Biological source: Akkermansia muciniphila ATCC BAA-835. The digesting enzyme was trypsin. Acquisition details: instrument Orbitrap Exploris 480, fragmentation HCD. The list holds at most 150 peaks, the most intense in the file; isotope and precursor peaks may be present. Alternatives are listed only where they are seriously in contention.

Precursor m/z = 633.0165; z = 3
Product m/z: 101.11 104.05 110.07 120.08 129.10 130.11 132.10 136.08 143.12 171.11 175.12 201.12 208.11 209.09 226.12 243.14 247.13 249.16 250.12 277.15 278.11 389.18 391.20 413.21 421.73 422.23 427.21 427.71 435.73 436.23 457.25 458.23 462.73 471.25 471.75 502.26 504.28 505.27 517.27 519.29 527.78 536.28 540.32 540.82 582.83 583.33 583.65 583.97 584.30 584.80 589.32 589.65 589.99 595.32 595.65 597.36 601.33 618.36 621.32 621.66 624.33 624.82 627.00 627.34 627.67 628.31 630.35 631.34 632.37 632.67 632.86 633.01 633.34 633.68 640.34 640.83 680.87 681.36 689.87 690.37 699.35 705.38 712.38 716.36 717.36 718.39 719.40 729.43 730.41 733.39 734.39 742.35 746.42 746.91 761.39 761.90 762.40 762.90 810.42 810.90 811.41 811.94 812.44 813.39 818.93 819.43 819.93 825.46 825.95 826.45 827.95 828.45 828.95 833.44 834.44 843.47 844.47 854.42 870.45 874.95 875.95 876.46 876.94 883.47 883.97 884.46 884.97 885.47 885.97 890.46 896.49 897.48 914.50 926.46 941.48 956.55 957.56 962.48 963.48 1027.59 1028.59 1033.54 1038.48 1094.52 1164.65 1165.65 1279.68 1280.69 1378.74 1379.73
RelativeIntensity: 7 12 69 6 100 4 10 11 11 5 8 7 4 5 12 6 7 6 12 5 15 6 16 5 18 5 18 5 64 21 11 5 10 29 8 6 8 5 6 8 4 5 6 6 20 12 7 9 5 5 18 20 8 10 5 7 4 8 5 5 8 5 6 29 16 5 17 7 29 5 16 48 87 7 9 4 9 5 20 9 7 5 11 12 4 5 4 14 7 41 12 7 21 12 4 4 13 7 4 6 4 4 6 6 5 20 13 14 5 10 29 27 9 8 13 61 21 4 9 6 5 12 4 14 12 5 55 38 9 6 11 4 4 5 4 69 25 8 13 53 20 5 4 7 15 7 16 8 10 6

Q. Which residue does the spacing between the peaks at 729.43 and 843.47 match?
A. Observed 114.04, residue mass 114.04, matched to asparagine (N).

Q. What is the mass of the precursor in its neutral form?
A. First m/z − 1.00728, then × 3: 1896.028 Da.

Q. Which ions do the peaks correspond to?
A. 132.10: y1 +I, 247.13: y2 +D, 630.35: y5 +RNL, 729.43: y6 +V, 843.47: y7 +N, 956.55: y8 +L, 1027.59: y9 +A, 1164.65: y10 +H, 582.83: y10^2, 1279.68: y11 +D, 640.34: y11^2, 1378.74: y12 +V, 689.87: y12^2, 746.42: y13^2 +I, 827.95: y14^2 +Y, 884.97: y15^2 +N, 243.14: b2 +KN, 519.29: b4 +YI, 618.36: b5 +V, 733.39: b6 +D, 870.45: b7 +H, 435.73: b7^2, 941.48: b8 +A, 471.25: b8^2, 527.78: b9^2 +L, 584.80: b10^2 +N, 883.47: b15^2, 825.46: y7-H2O, 631.34: y11-H2O^2, 680.87: y12-H2O^2, 681.36: y12-NH3^2, 819.43: y14-NH3^2, 876.46: y15-NH3^2, 226.12: b2-NH3, 389.18: b3-NH3, 502.26: b4-NH3, 716.36: b6-NH3, 427.21: b7-NH3^2, 462.73: b8-NH3^2, 101.11: a1, 627.00: p-H2O^3, 627.34: p-NH3^3, 249.16: internal-YI-CO, 250.12: internal-NY-CO, 277.15: internal-YI, 278.11: internal-NY, 391.20: internal-NYI, 436.23: internal-HALN, 110.07: imm H, 136.08: imm Y, 471.75: b8^2 iso1, 583.33: y10^2 iso1, 627.67: p-NH3^3 iso1, 690.37: y12^2 iso1, 734.39: b6 iso1, 746.91: y13^2 iso1, 819.93: y14-NH3^2 iso1, 826.45: y7-H2O iso1, 828.45: y14^2 iso1, 828.95: y14^2 iso2, 844.47: y7 iso1, 883.97: b15^2 iso1, 885.47: y15^2 iso1, 885.97: y15^2 iso2, 957.56: y8 iso1, 1028.59: y9 iso1, 1165.65: y10 iso1, 1280.69: y11 iso1

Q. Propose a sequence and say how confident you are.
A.
1. KNYIVDHALNVRNLDI: firm

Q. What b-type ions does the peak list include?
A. b2, b4, b5, b6, b7, b8, b9, b10 and b15.